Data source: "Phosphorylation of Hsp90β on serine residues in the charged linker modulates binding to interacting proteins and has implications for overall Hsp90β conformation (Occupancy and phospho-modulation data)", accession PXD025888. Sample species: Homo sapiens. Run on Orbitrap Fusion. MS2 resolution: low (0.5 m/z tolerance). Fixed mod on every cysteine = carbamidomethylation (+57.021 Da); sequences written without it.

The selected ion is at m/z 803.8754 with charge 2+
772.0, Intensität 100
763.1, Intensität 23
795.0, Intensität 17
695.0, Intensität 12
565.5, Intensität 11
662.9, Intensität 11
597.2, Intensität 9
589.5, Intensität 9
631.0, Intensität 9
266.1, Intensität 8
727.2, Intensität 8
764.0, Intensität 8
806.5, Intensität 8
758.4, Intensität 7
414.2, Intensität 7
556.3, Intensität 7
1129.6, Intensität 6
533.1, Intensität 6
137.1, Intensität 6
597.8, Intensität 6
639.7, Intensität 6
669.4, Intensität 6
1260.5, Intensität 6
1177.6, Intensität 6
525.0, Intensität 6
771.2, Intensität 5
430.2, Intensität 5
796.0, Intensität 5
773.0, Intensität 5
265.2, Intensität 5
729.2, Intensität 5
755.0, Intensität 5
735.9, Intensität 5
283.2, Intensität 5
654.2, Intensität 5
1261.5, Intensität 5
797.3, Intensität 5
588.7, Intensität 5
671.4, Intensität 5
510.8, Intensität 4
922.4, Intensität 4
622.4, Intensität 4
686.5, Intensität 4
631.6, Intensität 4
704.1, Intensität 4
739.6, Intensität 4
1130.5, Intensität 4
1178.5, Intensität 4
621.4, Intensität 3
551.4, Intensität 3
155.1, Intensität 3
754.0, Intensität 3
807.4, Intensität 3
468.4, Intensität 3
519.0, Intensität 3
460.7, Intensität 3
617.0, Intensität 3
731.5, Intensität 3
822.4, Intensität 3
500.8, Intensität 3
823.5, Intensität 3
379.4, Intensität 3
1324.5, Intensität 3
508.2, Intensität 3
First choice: R[+10.0083]MEELHNQEM[+15.9949]QK[+8.0142] (0.90); or R[+10.0083]M[+15.9949]EELHNQEMQK[+8.0142] (0.10)
Mods: a heavy SILAC label on R1, oxidation on M10 and a heavy SILAC label on K12
Calculated monoisotopic mass: 1605.7358 Da
Precursor mass error: +0.3 ppm
Protein match: Splicing factor, proline- and glutamine-rich (SFPQ, P23246)
Residues: 548-559
Organism: Homo sapiens
Stretches of unproven order: R1-E4, L5-H6, N7-E9
Fragment assignments (first sequence):
137.1 y(1)-H2O
155.1 y(1)
265.2 y(2)-H2O
266.1 y(2)-NH3
283.2 y(2)
430.2 y(3)
556.3 b(4)
589.5 b(9)^2+
662.9 b(10)^2+
795.0 parent-H2O^2+
806.5 b(6)
807.4 b(6) iso1
1177.6 b(9)
1178.5 b(9) iso1
1324.5 b(10)